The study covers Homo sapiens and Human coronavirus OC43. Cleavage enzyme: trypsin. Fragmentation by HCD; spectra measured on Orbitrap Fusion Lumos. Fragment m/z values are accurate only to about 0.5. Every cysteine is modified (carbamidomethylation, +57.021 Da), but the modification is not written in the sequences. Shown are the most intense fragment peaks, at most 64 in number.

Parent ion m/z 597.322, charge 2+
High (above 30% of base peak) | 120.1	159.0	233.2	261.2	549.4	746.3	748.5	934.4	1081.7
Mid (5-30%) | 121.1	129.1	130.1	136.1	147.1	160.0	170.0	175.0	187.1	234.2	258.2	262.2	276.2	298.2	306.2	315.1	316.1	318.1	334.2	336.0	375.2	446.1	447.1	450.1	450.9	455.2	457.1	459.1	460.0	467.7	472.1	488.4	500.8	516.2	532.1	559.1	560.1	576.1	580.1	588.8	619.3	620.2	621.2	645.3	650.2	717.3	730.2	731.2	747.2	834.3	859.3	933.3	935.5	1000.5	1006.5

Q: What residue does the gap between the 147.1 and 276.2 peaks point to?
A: A gap of 129.1 fits glutamate (E), residue mass 129.0.

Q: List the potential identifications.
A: IFWQMLVEK
Probability: 99%

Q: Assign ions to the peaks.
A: 233.2 (a2), 120.1 (immonium F), 159.0 (immonium W), 261.2 (b2), 933.3 (y7), 488.4 (y4), 730.2 (y6-NH3), 619.3 (y5), 375.2 (y3), 147.1 (y1), 129.1 (y1-H2O), 276.2 (y2), 258.2 (y2-H2O)